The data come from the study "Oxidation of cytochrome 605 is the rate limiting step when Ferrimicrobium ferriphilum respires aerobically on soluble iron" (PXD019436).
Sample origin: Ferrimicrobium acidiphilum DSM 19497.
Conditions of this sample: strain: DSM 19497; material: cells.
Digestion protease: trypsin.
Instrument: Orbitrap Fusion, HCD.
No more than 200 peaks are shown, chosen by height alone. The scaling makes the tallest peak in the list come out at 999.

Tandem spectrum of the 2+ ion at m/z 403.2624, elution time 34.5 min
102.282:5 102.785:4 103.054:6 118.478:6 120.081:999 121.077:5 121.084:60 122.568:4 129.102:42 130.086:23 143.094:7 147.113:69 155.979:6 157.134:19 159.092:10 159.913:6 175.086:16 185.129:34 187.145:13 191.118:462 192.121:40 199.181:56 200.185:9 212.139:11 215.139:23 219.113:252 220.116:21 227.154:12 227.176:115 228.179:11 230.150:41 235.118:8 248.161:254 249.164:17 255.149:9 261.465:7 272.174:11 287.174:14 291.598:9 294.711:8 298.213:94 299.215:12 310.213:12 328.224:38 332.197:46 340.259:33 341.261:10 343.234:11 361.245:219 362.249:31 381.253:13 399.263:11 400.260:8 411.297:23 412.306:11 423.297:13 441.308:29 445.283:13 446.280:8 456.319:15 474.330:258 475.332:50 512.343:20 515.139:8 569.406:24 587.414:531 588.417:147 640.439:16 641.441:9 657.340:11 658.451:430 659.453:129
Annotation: y_1 147.113, y_2 248.161, y_3 361.245, y_4 474.330, y_5 587.414, y_6 658.451, b_2 219.113, b_3 332.197, b_4 445.283, y_1-H2O 129.102, y_1-NH3 130.086, y_2-H2O 230.150, y_3-H2O 343.234, y_4-H2O 456.319, y_5-H2O 569.406, y_6-H2O 640.439, a_2 191.118, int AI-CO 157.134, int AI 185.129, int LT-CO 187.145, int IL-CO 199.181, int LT 215.139, int IL 227.176, int AIL 298.213, int LLT-H2O 310.213, int LLT 328.224, int ILL 340.259, int AILL 411.297, int ILLT 441.308, imm F 120.081, imm F 13C 121.084, a_2 13C 192.121, int IL-CO 13C 200.185, b_2 13C 220.116, int IL 13C 228.179, y_2 13C 249.164, int AIL 13C 299.215, int ILL 13C 341.261, y_3 13C 362.249, y_4 13C 475.332, y_5 13C 588.417, y_6-H2O 13C 641.441, y_6 13C 659.453
Best match: FAILLTK
Match confidence: secure
Modified residues: none
Chemical formula: C40H68N8O9
Calculated monoisotopic mass: 804.5109 Da
Error: -0.8 ppm
Intensity explained: 95%
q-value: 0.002
Source protein: pH-gated potassium channel KcsA (kcsA, A0A0D8FR60)
Protein positions: 5-11